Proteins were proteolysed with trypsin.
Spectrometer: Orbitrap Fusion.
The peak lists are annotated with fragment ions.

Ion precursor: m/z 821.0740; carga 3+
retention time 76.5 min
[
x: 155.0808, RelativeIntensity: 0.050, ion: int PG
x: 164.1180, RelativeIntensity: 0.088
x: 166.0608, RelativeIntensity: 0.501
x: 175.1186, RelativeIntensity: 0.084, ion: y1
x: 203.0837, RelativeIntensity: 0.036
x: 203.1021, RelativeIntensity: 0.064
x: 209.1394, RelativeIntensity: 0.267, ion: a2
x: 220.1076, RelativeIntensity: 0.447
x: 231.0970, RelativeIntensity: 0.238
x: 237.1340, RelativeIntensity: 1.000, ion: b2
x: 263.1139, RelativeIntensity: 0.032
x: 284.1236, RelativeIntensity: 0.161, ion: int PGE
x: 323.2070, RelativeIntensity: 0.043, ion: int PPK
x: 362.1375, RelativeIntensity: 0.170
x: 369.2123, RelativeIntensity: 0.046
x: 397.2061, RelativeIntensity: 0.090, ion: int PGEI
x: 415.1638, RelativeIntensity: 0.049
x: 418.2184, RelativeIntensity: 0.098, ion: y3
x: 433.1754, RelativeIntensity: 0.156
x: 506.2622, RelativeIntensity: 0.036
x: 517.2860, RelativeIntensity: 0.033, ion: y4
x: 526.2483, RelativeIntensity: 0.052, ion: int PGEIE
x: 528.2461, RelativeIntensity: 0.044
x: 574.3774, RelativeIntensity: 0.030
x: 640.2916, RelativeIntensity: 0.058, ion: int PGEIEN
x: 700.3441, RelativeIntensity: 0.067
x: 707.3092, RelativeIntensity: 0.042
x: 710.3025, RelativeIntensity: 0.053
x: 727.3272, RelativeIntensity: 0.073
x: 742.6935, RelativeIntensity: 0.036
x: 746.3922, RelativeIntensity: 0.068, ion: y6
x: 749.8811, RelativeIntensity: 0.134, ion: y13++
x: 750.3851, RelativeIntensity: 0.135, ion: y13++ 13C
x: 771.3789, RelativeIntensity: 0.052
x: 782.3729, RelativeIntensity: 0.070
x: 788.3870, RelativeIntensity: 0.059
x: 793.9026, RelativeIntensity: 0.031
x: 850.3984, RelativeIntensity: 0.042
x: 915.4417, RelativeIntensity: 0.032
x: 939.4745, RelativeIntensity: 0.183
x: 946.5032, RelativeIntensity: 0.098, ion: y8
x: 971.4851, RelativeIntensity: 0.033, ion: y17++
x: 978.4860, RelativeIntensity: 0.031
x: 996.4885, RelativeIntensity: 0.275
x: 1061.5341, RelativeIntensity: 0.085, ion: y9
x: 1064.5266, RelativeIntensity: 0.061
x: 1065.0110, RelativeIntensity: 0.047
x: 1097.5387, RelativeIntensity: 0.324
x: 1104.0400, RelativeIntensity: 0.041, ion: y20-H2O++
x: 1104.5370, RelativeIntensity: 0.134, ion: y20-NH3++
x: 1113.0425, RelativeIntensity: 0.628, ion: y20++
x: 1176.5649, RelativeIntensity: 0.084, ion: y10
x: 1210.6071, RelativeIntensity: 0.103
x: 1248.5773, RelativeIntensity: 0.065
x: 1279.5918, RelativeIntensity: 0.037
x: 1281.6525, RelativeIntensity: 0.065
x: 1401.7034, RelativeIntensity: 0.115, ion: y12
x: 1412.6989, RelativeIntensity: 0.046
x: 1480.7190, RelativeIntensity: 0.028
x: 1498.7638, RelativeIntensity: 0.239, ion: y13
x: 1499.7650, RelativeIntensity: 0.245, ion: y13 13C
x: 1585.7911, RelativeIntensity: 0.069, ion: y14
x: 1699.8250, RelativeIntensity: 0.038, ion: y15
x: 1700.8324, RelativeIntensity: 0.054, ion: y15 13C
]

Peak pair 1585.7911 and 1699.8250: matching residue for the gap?
Difference 114.0339, in line with asparagine (N) (residue mass 114.0429).

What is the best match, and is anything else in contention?
VHPGEIENSPPKDDSITQVGWR
Conf.: 99%
Likely co-fragmented peptide: TEMALTGPAAGHDLMK/2 at m/z 821.90, with 231.10 b2, 362.14 b3, 433.18 b4, 506.26 y4, 700.34 y6, 771.38 y7, 939.47 y9, 996.49 y10, 1097.54 y11, 1281.65 y13, 1412.70 y14